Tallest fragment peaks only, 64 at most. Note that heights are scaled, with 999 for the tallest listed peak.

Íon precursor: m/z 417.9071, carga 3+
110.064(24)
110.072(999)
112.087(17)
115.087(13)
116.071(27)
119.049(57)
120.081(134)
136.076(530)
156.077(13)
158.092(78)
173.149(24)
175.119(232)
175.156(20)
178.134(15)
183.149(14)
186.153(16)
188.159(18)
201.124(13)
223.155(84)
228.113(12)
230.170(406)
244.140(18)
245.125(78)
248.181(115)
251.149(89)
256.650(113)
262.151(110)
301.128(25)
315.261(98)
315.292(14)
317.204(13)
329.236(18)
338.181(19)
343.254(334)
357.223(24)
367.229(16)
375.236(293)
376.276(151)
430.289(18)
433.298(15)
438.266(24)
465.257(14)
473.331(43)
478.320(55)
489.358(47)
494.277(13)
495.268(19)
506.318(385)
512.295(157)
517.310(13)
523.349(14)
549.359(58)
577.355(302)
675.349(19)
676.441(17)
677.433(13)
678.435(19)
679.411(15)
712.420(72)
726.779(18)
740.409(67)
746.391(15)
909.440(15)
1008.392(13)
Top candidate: [TMT6plex]-LYAYHLSR 0.99
Mass error: +1.6 ppm; Intensity explained: 79%; Backbone bonds with an ion: 7 of 7; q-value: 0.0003; From protein: Dipeptidyl peptidase 3 (DPP3, Q9NY33); Protein's organism: Homo sapiens; Precursor neutral mass: 1250.699 Da
Explained peaks:
immonium H 110.072
immonium R-NH3 112.087
immonium Y 136.076
y1-NH3 158.092
y1 175.119
internal LS 201.124
internal HL-CO 223.155
cleaved tag 230.170
y2-H2O 244.140
y2-NH3 245.125
internal HL 251.149
y4++ 256.650
y2 262.151
internal YH 301.128
a1 315.261
y5++ 338.181
b1 343.254
y3-H2O 357.223
y3 375.236
a2 478.320
y4-NH3 495.268
b2 506.318
y4 512.295
a3 549.359
b3 577.355
y6 746.391

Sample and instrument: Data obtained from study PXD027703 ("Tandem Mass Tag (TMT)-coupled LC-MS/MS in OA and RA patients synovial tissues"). Sample origin: Homo sapiens. Sample conditions: run type: fraction series; material: synovial tissue; mixed groups: rheumatoid arthritis pools and osteoarthritis pools; extract: high pH reversed-phase peptide fraction. The protein sample was treated with trypsin for digestion. Fragment spectra were generated by HCD and measured on Q Exactive.